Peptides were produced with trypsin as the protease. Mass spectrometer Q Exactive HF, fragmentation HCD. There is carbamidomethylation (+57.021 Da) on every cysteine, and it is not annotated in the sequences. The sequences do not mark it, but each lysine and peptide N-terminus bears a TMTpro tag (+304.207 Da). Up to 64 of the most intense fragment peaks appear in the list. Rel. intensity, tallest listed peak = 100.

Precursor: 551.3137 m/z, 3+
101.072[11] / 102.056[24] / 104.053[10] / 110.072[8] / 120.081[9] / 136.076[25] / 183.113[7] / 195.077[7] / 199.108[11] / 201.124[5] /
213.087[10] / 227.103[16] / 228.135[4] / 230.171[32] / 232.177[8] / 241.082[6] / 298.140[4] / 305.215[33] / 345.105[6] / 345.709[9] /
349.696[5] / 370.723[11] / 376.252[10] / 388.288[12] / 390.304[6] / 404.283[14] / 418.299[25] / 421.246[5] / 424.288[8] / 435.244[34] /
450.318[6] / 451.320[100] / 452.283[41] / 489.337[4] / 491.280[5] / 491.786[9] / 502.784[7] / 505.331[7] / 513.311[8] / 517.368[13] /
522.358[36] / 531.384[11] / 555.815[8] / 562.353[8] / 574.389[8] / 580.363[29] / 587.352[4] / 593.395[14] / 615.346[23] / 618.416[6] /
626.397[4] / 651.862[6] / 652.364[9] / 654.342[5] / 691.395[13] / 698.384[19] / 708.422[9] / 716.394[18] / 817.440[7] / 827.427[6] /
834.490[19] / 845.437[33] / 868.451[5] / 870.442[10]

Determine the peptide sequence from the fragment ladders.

At charge 3+, a precursor m/z of 551.3137 gives a neutral mass of 1650.919 Da.

y ions in order from the C-terminus, measured from water plus a proton (19.018):
y1 451.320: +432.302 = K(+304.21)
y2 580.363: +129.043 = E
y3 708.422: +128.059 = Q
Taking the last y ion from MH+ leaves 943.50 = residues not identified by this step

b ions: N-terminus first, starting mass one proton (1.007):
b1 452.283: +451.276 = F with the terminal +304.21
b2 615.346: +163.063 = Y
b3 716.394: +101.048 = T
b4 845.437: +129.043 = E

Joining the ladders at b 845.437 and y 708.422: 99.07 = V

The matched sequence, FYTEVQEK, has a theoretical mass of 1650.911 Da.

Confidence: 0.99
Assignments: y1 = 451.320, y2 = 580.363, y3 = 708.422, b1 = 452.283, b2 = 615.346, b3 = 716.394, b4 = 845.437, y2-H2O = 562.353, y3-NH3 = 691.395, y3-H2O++ = 345.709, b3-H2O = 698.384, b4-H2O = 827.427, a1 = 424.288, a2 = 587.352, a4 = 817.440, internal VQ = 228.135, imm(Q) = 101.072, imm(E) = 102.056, imm(F) = 120.081, imm(Y) = 136.076, whole tag = 305.215